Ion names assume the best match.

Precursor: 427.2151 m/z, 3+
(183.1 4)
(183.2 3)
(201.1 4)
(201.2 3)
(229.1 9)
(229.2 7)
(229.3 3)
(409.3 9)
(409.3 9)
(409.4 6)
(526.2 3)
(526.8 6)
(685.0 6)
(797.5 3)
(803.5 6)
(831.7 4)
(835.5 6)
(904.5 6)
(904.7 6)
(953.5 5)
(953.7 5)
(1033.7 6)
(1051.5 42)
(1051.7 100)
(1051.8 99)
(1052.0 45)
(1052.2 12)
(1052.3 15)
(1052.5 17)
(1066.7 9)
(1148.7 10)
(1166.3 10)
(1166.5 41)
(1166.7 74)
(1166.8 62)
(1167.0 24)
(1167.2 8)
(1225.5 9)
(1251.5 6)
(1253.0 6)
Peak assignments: 1051.7 [y8]; 1166.7 [y9]; 1148.7 [y9-H2O]; 229.1 [b2]; 904.5 [y7]; 803.5 [y6]; 1033.7 [y8-H2O]; 201.1 [a2]
Best candidate: LDFTYEINHK
Posterior probability: 30%

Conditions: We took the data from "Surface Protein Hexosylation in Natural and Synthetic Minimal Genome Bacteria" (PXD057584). Species listed for the study: Mycoplasmoides genitalium G37 and Mycoplasma mycoides subsp. capri str. GM12. The sample: strain: JCVI-Syn3A; material: membrane-enriched cell fraction; genotype: synthetic minimal genome; medium: SP4 medium with 3 mg/mL maltose; time: stationary phase; extract: trypsin/Lys-C digest, C18 cleanup. The sample was digested using trypsin. The data come from LTQ Orbitrap Velos Pro. The fragment scans are low resolution (about ±0.5 m/z).